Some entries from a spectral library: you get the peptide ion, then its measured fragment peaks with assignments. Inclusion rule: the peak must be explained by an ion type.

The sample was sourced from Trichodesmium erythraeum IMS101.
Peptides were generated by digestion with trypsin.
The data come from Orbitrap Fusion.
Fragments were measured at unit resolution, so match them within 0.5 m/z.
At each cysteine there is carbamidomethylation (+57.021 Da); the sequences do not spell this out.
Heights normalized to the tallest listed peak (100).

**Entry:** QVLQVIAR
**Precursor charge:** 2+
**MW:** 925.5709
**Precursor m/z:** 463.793
158.1;6 y1-17
175.1;29 y1
200.2;44 a2
210.1;20 b2-18
246.1;16 y2
323.2;9 b3-18
324.2;14 b3-17
341.2;32 b3
359.1;30 y3
452.2;11 b4-17
454.7;21 prec-18^2+
458.3;51 y4
459.3;15 y4 isotope
568.4;9 b5
569.3;26 y5-17
570.3;11 y5-17 isotope
586.3;60 y5
587.3;26 y5 isotope
682.4;6 y6-17
699.4;100 y6
700.4;58 y6 isotope
798.5;8 y7
Match confidence: 99%